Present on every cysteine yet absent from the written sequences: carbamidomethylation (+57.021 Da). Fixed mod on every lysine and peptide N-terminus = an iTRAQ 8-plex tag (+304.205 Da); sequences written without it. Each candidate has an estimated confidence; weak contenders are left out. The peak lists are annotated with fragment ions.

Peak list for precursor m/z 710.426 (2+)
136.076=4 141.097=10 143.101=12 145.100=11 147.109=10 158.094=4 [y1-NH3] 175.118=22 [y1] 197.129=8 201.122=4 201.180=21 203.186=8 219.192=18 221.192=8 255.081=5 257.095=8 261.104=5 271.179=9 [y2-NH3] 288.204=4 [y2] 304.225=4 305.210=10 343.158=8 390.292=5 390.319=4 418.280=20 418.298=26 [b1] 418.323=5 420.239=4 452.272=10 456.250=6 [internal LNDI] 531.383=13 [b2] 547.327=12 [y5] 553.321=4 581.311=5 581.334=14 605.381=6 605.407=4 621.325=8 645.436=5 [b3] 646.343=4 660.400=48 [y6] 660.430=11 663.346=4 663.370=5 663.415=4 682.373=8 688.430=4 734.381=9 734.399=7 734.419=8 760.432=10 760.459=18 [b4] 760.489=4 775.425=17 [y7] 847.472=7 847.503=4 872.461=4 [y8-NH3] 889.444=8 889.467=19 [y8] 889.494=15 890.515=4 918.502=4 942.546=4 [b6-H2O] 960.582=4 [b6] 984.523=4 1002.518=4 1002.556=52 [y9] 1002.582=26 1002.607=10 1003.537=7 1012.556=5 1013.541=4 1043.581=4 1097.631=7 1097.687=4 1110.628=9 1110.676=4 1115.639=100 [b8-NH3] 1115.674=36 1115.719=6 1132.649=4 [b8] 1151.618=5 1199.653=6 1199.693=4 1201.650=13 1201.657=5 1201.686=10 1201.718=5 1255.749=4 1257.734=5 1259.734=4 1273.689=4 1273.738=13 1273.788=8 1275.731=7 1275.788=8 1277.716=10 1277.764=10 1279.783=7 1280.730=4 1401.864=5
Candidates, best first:
  LLNDISTALR - 0.99
Modifications: only the fixed ones | From protein: Synaptic Ras GTPase activating protein 1 (SYNGAP1, A0ABI8AE44)

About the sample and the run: Sample from Felis catus. Experimental condition: time: 7 days post-infection. The digesting enzyme was trypsin. MS instrument: TripleTOF 5600.